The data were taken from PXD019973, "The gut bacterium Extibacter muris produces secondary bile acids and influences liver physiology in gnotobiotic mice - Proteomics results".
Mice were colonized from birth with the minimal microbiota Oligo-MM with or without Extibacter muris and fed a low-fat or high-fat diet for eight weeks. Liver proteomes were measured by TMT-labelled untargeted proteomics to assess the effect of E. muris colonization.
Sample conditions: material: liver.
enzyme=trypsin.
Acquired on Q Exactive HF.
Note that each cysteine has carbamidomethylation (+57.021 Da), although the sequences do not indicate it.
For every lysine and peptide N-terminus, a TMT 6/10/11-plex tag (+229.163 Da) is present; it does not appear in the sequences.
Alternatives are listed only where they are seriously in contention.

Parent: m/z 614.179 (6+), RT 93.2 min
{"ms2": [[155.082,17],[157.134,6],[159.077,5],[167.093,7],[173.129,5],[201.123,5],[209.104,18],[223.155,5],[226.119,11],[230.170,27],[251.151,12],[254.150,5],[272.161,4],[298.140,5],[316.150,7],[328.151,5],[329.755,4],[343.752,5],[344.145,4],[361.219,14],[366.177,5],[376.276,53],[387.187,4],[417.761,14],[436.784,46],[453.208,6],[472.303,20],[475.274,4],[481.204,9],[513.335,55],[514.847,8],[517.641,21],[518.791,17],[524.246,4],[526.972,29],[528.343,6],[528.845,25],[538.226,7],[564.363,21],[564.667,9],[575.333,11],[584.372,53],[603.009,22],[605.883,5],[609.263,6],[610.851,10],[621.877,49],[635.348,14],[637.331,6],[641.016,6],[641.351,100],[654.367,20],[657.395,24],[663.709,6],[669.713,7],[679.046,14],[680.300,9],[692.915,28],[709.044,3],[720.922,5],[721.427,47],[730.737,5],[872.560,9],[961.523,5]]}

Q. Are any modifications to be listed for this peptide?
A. The answer is yes: deamidation on N8.

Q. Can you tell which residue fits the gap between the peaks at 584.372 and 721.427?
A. With a residue mass of 137.059, histidine (H) matches the gap of 137.055.

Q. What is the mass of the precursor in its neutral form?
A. With 1.00728 as the proton mass, (m/z − 1.00728) × 6 = 3679.030 Da.

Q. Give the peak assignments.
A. 155.08 -> internal PG, 159.08 -> internal SA, 173.13 -> internal LS-CO, 201.12 -> internal LS, 209.10 -> internal HA, 223.16 -> internal HL-CO, 226.12 -> internal PGA, 230.17 -> tag ion, 251.15 -> internal HL, 254.15 -> internal ALS-H2O, 272.16 -> internal ALS, 298.14 -> internal LSD-H2O, 316.15 -> internal LSD, 343.75 -> b2²⁺, 344.15 -> internal LDD, 361.22 -> y4²⁺, 366.18 -> internal HLD, 376.28 -> y1, 387.19 -> internal ALSD, 417.76 -> y5²⁺, 436.78 -> b4²⁺, 453.21 -> internal SDLH, 472.30 -> b5²⁺, 475.27 -> y6²⁺, 481.20 -> internal HLDD, 513.34 -> y2, 518.79 -> y7²⁺, 526.97 -> b12³⁺, 528.85 -> b6²⁺, 564.36 -> b7²⁺, 564.67 -> b13³⁺, 575.33 -> y8²⁺, 584.37 -> y3, 603.01 -> b14³⁺, 610.85 -> y9²⁺, 621.88 -> b8²⁺, 641.35 -> b15³⁺, 654.37 -> y10²⁺, 657.40 -> b9²⁺, 679.05 -> b16³⁺, 692.92 -> b10²⁺, 721.43 -> y4, 872.56 -> b4, 961.52 -> b15²⁺

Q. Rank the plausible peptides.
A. KVADALAN(+0.98)AAGHLDDLPGALSALSDLHAHK (0.99)

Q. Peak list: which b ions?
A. b2, b4, b5, b6, b7, b8, b9, b10, b12, b13, b14, b15 and b16.

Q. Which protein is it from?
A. Alpha globin 1 (Hba-a1, Q91VB8), residues 62 to 91 (other genes whose proteins hold it: 5).

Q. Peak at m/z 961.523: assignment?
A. It is b15²⁺ at m/z 961.523: the first 15 residues (KVADALANAAGHLDD), charge 2+.

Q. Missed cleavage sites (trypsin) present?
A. 1, after K1.